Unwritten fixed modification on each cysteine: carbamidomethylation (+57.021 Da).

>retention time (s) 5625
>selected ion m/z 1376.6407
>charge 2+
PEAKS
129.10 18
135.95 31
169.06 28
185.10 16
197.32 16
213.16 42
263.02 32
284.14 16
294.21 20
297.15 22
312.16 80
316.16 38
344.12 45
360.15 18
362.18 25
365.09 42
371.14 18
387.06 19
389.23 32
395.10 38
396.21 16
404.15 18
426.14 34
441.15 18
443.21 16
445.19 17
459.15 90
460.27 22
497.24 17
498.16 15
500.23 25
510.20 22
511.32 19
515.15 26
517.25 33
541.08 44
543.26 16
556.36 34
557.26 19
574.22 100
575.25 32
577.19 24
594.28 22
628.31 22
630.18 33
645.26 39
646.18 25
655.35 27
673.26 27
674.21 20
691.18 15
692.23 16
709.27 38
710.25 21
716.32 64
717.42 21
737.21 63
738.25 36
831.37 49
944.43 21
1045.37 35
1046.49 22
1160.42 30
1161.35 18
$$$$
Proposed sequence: DPVM(+15.99)DYPAM(+15.99)AQDLLDTLDAQQIEK (high)
Molecular formula: C117H186N28O44S2 | Monoisotopic mass: 2751.2619 Da | Precursor mass error: +1.8 ppm | Backbone bonds with an ion: 13 of 23 | Order taken from the database: D1-P2, P7-L14, I22-K24
Peak identities:
y1-H2O	129.10
imm Y	135.95
a2	185.10
b2	213.16
a3	284.14
b3	312.16
y3-H2O	371.14
y3	389.23
b4-H2O	441.15
b4	459.15
b4 isotope	460.27
y4-NH3	500.23
y4	517.25
b5	574.22
b5 isotope	575.25
y5-NH3	628.31
y5	645.26
a6	709.27
y6	716.32
y6 isotope	717.42
b6	737.21
b6 isotope	738.25
y7	831.37
y8	944.43
y9	1045.37
y9 isotope	1046.49
y10	1160.42
y10 isotope	1161.35

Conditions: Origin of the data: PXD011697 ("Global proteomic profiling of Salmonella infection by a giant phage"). Origin (species): Salmonella phage SPN3US. Enzyme used for proteolysis: trypsin. MS/MS acquired on Orbitrap Fusion Lumos. Fragment masses are of low resolution, good to about 0.5 m/z.